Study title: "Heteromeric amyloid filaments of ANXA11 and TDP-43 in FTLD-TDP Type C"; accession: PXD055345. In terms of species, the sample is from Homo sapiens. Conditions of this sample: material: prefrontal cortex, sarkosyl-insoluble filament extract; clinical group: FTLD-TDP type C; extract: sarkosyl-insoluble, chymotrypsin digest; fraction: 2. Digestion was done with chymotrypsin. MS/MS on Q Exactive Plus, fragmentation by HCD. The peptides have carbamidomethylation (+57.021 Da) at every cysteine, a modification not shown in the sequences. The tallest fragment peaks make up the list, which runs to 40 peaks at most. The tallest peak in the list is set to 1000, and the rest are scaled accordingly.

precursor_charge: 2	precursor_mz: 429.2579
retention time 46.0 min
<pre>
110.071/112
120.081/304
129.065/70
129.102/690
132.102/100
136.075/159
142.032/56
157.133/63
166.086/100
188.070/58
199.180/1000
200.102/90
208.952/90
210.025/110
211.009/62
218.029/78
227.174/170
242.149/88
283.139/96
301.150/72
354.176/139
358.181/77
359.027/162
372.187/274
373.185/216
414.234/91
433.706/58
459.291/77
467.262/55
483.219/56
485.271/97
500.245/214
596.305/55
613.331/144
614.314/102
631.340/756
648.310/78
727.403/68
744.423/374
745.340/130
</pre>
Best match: ILGDKAQL, probability 95%
Mods: none; Formula: C38H68N10O12; Monoisotopic mass: 856.5018 Da; Error: -0.7 ppm; Cleavages seen: 4 of 7; From protein: Myotubularin-related protein 5 (SBF1, O95248); Residues: 1329-1336; Species: Homo sapiens
Ions assigned:
* 132.102 = y1
* 199.180 = a2
* 200.102 = internal-AQ
* 227.174 = b2
* 242.149 = y2-H2O
* 301.150 = internal-GDK
* 372.187 = internal-GDKA
* 414.234 = internal-LGDK
* 459.291 = y4
* 613.331 = y6-H2O
* 614.314 = y6-NH3
* 631.340 = y6
* 727.403 = y7-NH3
* 744.423 = y7